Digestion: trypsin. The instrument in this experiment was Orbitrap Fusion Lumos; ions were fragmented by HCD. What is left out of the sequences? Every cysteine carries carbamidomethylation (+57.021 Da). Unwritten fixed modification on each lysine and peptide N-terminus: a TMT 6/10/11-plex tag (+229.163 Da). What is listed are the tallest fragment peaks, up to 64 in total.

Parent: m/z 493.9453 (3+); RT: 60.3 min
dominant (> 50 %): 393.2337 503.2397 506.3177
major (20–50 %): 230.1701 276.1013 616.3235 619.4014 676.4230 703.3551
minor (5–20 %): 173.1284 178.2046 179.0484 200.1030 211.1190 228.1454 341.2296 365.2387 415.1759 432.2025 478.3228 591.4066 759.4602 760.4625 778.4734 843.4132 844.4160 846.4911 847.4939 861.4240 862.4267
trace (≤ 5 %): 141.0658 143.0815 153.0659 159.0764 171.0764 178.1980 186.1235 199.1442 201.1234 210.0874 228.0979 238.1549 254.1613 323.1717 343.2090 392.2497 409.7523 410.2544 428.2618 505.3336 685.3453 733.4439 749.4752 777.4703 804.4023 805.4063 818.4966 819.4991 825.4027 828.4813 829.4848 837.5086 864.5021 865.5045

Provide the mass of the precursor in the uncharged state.
The expression (m/z − 1.00728) × 3 evaluates to 1478.814 Da.

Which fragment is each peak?
m/z 141.0658: GT-H2O internal
m/z 159.0764: GT internal
m/z 173.1284: SL-CO internal
m/z 179.0484: y1
m/z 201.1234: SL internal
m/z 228.1454: AR internal
m/z 230.1701: whole tag
m/z 254.1613: RP internal
m/z 276.1013: y2
m/z 341.2296: LAR internal
m/z 365.2387: a1
m/z 393.2337: b1
m/z 415.1759: y3-NH3
m/z 428.2618: SLAR internal
m/z 432.2025: y3
m/z 478.3228: a2
m/z 503.2397: y4
m/z 506.3177: b2
m/z 591.4066: a3
m/z 616.3235: y5
m/z 619.4014: b3
m/z 676.4230: b4
m/z 685.3453: y6-H2O
m/z 703.3551: y6
m/z 749.4752: a5
m/z 759.4602: b5-H2O
m/z 777.4703: b5
m/z 804.4023: y7
m/z 805.4063: y7+i
m/z 843.4132: y8-H2O
m/z 846.4911: b6-H2O
m/z 861.4240: y8
m/z 864.5021: b6

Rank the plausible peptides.
1. YLLGTSLARPC - confident, 99%

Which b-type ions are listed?
b1, b2, b3, b4, b5 and b6.

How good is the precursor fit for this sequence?
m/z calculated: 493.9446. Resulting error: +1.5 ppm.